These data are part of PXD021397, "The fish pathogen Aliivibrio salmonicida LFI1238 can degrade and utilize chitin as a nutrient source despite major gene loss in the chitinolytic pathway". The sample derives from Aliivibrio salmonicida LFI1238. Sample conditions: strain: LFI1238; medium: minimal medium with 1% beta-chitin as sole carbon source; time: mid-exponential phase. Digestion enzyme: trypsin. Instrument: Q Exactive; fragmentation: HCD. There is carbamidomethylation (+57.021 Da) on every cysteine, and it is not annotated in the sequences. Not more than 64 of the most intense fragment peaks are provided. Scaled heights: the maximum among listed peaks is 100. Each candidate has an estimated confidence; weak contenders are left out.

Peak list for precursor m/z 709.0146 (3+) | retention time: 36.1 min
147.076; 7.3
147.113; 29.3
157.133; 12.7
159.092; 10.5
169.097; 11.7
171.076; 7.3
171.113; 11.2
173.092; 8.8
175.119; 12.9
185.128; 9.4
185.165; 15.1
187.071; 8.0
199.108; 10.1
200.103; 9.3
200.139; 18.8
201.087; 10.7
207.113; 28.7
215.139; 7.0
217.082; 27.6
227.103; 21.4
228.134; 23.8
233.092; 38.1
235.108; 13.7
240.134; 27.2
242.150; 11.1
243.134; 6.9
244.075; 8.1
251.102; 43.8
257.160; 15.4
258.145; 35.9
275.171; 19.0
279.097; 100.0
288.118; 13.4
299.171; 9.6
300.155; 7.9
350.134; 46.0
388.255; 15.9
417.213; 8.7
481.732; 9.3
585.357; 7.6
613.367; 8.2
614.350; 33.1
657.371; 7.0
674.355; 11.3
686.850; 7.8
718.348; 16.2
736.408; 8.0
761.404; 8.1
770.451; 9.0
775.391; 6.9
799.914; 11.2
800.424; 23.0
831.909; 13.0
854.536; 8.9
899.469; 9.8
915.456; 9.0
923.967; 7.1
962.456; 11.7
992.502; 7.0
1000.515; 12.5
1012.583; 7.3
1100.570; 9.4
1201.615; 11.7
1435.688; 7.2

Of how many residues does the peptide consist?
The peptide is 18 residues long.

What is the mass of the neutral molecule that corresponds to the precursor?
Result 2124.022 Da; calc: (m/z − 1.00728) × 3.

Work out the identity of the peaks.
147.113 y1 +K
275.171 y2 +Q
388.255 y3 +I
614.350 y5 +PE
800.424 y6 +W
915.456 y7 +D
1100.570 y9 +GK
1201.615 y10 +T
1435.688 y12 +SM(+15.99)
718.348 y12++
831.909 y14++ +NL
923.967 y16++ +AL
279.097 b2 +YD
350.134 b3 +A
257.160 y2-H2O
258.145 y2-NH3
799.914 y14-CH4SO++
251.102 a2
157.133 internal AL-CO
185.128 internal AL
187.071 internal DA
199.108 internal PE-CO
200.139 internal LN-CO
215.139 internal EI-CO
227.103 internal PE
228.134 internal LN
242.150 internal IQ
243.134 internal EI
299.171 internal ALN
300.155 internal DAL
159.092 W immonium

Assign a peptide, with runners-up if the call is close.
YDALNLSM(+15.99)TGKDWPEIQK [99%]

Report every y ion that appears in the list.
y1, y2, y3, y5, y6, y7, y9, y10, y12, y14 and y16.

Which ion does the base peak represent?
m/z 279.097: b2, the first 2 residues (YD), charge 1+.

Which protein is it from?
Tail-specific protease (prc, B6ELC6), residues 177 to 194.

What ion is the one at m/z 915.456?
The annotation at m/z 915.456 is y7, which stands for the last 7 residues (DWPEIQK), charge 1+.